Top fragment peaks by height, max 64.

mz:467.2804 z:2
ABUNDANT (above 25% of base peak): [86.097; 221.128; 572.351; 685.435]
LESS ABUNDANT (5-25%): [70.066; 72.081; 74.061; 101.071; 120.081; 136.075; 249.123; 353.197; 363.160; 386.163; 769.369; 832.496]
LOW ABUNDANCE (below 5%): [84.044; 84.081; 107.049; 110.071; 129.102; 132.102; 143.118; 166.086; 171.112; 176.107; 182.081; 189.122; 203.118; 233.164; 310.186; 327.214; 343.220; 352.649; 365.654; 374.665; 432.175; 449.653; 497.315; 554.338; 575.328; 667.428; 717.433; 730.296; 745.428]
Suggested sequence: TFIGRVAGL
ID confidence: 99%
Mods: none
Monoisotopic mass: 932.5444 Da
Precursor error: +2.0 ppm
Intensity explained: 78%
Protein match: E3 ubiquitin-protein ligase NEDD4-like (NEDD4L, Q96PU5)
Residues: 711-719
Organism: Homo sapiens
Residues whose order the peaks leave open: G4-R5, V6-A7
Peak identities: immonium V 72.08, a1 74.06, immonium L/I 86.10, immonium F 120.08, y1 132.10, y2-H2O 171.11, y2 189.12, a2 221.13, b2 249.12, int. IGR 327.21, y7^2+ 343.22, y6 572.35, b5 575.33, y7 685.44, b7 745.43, y8 832.50

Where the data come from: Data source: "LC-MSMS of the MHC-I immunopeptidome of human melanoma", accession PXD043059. Taxonomy: Homo sapiens. There was no protease digestion in this experiment. Spectrometer: orbitrap.